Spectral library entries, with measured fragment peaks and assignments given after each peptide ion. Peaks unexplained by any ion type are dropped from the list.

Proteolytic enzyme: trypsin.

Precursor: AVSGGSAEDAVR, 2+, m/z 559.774
143.118   999 <a2+>
145.061   106 <int(SG)>
158.092   36 <y1-NH3+>
159.076   25 <int(SA)>
171.113   365 <b2+>
175.119   323 <y1+>
184.072   32 <int(SGG-H2O)>
187.108   28 <int(VS)>
202.082   70 <int(SGG)>
257.161   29 <y2-NH3+>
258.144   36 <b3+>
273.120   23 <int(GGSA)>
274.187   105 <y2+>
289.113   29 <int(SGGS)>
345.224   219 <y3+>
365.180   24 <y7-H2O++>
393.692   27 <y8-H2O++>
460.251   146 <y4+>
465.716   25 <y10-H2O++>
589.293   163 <y5+>
660.331   180 <y6+>
747.363   116 <y7+>
804.384   175 <y8+>
861.404   258 <y9+>
930.426   68 <y10-H2O+>
948.437   845 <y10+>
Confidence: near certain, 99%

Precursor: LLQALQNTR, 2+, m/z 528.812
158.092   104 <y1-NH3+>
172.108   94 <int(QA-CO)>
175.119   570 <y1+>
199.181   898 <a2+>
200.103   125 <int(QA)>
227.175   228 <b2+>
242.150   192 <int(LQ)>
276.166   111 <y2+>
313.187   154 <int(LQA)>
355.234   121 <b3+>
373.181   84 <y3-NH3+>
390.210   240 <y3+>
406.722   511 <y7-H2O++>
501.239   150 <y4-NH3+>
518.269   379 <y4+>
631.352   491 <y5+>
702.389   946 <y6+>
812.437   113 <y7-H2O+>
813.423   260 <y7-NH3+>
830.447   999 <y7+>
943.536   77 <y8+>
Confidence: near certain, 99%

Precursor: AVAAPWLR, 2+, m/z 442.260
141.102   17 <int(AP-CO)>
143.081   25 <int(AA)>
143.118   999 <a2+>
158.092   39 <y1-NH3+>
159.091   19 <immonium W>
169.097   16 <int(AP)>
171.113   586 <b2+>
175.119   251 <y1+>
240.134   29 <int(AAP)>
242.149   304 <b3+>
256.144   80 <int(PW-CO)>
271.176   47 <y2-NH3+>
284.139   177 <int(PW)>
285.190   17 <a4+>
286.171   216 <y4++>
288.203   50 <y2+>
313.187   14 <b4+>
355.176   18 <int(APW)>
397.223   58 <int(PWL)>
426.213   15 <int(AAPW)>
457.257   28 <y3-NH3+>
474.281   84 <y3+>
554.307   145 <y4-NH3+>
571.334   534 <y4+>
625.346   24 <y5-NH3+>
642.370   180 <y5+>
696.379   20 <y6-NH3+>
713.407   895 <y6+>
Confidence: near certain, 99%

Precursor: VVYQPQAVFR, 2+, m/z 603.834
120.081   85 <immonium F>
136.076   719 <immonium Y>
158.092   25 <y1-NH3+>
171.113   37 <int(AV)>
171.149   509 <a2+>
175.119   180 <y1+>
199.144   300 <b2+>
226.118   81 <int(QP)>
235.143   38 <int(VY-CO)>
263.139   30 <int(VY)>
292.129   214 <int(YQ)>
297.156   93 <int(PQA)>
305.160   27 <y2-NH3+>
322.187   53 <y2+>
350.692   21 <y6-NH3++>
359.205   108 <y6++>
362.207   39 <b3+>
391.199   20 <int(VYQ)>
396.224   63 <int(PQAV)>
421.256   26 <y3+>
492.292   72 <y4+>
620.351   57 <y5+>
700.377   53 <y6-NH3+>
717.403   999 <y6+>
828.436   87 <y7-NH3+>
845.461   127 <y7+>
991.500   27 <y8-NH3+>
1008.524   328 <y8+>
1107.597   25 <y9+>
Confidence: near certain, 99%

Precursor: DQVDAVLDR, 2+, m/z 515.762
158.093   112 <y1-NH3+>
159.077   112 <int(DA-CO)>
175.119   612 <y1+>
187.072   73 <int(DA)>
200.140   130 <int(QV-CO)>
216.098   417 <a2+>
226.082   199 <b2-H2O+>
227.066   344 <b2-NH3+>
228.135   100 <int(QV)>
244.093   999 <b2+>
273.119   86 <y2-NH3+>
286.140   202 <int(VDA)>
290.148   105 <y2+>
386.206   147 <y3-NH3+>
403.229   226 <y3+>
502.300   192 <y4+>
573.336   652 <y5+>
688.363   918 <y6+>
787.429   549 <y7+>
Confidence: near certain, 99%

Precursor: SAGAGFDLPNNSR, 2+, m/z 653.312
120.081   221 <immonium F>
129.066   77 <int(AG)>
131.081   288 <a2+>
158.092   57 <y1-NH3+>
159.076   286 <b2+>
175.119   326 <y1+>
186.087   92 <int(GAG)>
198.087   44 <b3-H2O+>
212.102   54 <int(PN)>
216.098   644 <b3+>
259.140   129 <a4+>
262.150   71 <y2+>
269.123   38 <b4-H2O+>
287.135   46 <b4+>
320.124   120 <int(GFD)>
326.146   104 <b5-H2O+>
376.196   68 <y3+>
473.210   64 <b6-H2O+>
490.236   39 <y4+>
570.263   152 <y5-NH3+>
587.290   999 <y5+>
683.346   71 <y6-NH3+>
700.373   699 <y6+>
798.373   40 <b9-H2O+>
815.398   465 <y7+>
962.466   162 <y8+>
1019.488   396 <y9+>
1090.535   44 <y10+>
1147.540   120 <y11+>
Confidence: near certain, 99%